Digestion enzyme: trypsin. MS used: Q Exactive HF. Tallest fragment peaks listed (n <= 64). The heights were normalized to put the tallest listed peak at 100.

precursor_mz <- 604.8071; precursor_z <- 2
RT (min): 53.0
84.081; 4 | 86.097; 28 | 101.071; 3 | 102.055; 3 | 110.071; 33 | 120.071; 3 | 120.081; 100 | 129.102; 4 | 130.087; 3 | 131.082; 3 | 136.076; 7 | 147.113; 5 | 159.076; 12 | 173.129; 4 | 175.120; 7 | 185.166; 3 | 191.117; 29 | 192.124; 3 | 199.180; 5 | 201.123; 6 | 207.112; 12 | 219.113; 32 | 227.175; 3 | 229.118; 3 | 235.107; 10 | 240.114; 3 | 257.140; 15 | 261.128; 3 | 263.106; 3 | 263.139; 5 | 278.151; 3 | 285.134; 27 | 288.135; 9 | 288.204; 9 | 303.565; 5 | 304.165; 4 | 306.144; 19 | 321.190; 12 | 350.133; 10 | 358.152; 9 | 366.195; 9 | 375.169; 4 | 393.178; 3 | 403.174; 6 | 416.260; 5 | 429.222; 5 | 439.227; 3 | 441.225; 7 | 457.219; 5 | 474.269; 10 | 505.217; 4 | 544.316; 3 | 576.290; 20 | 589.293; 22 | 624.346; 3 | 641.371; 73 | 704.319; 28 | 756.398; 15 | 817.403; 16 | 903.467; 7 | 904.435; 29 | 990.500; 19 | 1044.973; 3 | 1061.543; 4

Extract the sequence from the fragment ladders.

The 2+ precursor at m/z 604.8071 corresponds to a neutral mass of 1207.600 Da.

The y-ion series, read from the C-terminus, with a start of 19.018 (water plus a proton):
y1 175.120: +156.102 = R
y2 288.204: +113.084 = L/I
y 416.260: +128.056 = a gap that could be Q, or A + G
y 544.316: +128.056 = Q
y 641.371: +97.055 = P
y 756.398: +115.027 = D
y 903.467: +147.069 = F
y 990.500: +87.033 = S
y 1061.543: +71.043 = A
Last y -> MH+ (whole peptide): 147.06 = F

b ions in order from the N-terminus, measured from a proton (1.007):
b2 219.113: +218.106 = a gap that could be A + F
b3 306.144: +87.031 = S

Combined: FASFDPQ(128.056 Da)LR. These steps give only the mass of each gap. I and L are not distinguished.

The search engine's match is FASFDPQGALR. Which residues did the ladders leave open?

128.056 = GA (calculated 128.059)
Calculated mass 1207.599 Da; observed 1207.600 Da.

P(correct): 0.99
Fragment matches:
- y(1), 175.12
- y(2), 288.20
- y(4), 416.26
- y(5), 544.32
- y(6), 641.37
- y(6)++, 321.19
- y(7), 756.40
- y(8), 903.47
- y(9), 990.50
- y(10), 1061.54
- b(2), 219.11
- b(3), 306.14
- y(6)-NH3, 624.35
- b(3)-H2O, 288.14
- a(2), 191.12
- a(3), 278.15
- AS-CO internal, 131.08
- AS internal, 159.08
- SF-CO internal, 207.11
- SF internal, 235.11
- SFD internal, 350.13
- imm L/I, 86.10
- imm Q, 101.07
- imm F, 120.08